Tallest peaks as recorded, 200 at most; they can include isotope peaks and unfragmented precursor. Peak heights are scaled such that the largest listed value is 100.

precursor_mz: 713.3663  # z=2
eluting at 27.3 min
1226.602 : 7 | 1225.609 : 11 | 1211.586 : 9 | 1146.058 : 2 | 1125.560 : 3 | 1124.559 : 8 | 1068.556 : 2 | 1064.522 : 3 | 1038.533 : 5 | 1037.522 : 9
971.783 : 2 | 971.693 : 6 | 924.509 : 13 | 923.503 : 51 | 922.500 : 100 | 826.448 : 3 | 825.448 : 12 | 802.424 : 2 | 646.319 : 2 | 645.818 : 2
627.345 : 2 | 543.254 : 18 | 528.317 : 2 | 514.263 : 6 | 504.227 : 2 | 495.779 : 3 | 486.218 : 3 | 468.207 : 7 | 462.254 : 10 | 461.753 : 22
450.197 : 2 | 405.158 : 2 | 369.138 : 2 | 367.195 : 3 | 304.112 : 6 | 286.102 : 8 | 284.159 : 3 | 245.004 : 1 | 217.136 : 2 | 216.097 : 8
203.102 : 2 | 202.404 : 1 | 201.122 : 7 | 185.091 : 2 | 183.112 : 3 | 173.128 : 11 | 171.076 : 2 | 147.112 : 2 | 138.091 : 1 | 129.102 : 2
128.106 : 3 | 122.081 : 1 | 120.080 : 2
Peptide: VTTSDPPTLFGYK
Confidence: 0.99
Modifications: none
Molecular formula: C66H100N14O21
Precursor error: -0.5 ppm
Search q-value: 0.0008
From protein: Uncharacterized protein (SS50377_14156, V6LYH7)
Neutral mass: 1424.718 Da
Order not shown by the fragments: V1-T2, P7-T8, G11-Y12
Annotated peaks:
- y8, 922.500
- y8 13C, 923.503
- y8++, 461.753
- y8 13C2, 924.509
- y7, 825.448
- a2, 173.128
- y11, 1225.609
- y8++ 13C, 462.254
- y9, 1037.522
- TSD-H2O internal, 286.102
- y10, 1124.559
- b2, 201.122
- y11 13C, 1226.602
- TSD internal, 304.112
- y4, 514.263
- y9 13C, 1038.533
- b2-H2O, 183.112
- b3-H2O, 284.159
- y7 13C, 826.448
- y10 13C, 1125.560
- y3, 367.195
- b5-H2O, 486.218
- TT internal, 203.102
- TT-H2O internal, 185.091
- y1, 147.112
- y5, 627.345
- b5, 504.227
- y1-H2O, 129.102
- TTSD internal, 405.158
- imm. F, 120.080

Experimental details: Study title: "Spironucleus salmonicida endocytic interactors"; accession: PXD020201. This one is from Spironucleus salmonicida. Conditions of this sample: extract: native anti-HA co-immunoprecipitation eluate. Proteins were subjected to digestion with trypsin. The mass spectrometer used for acquisition was Orbitrap Fusion Lumos.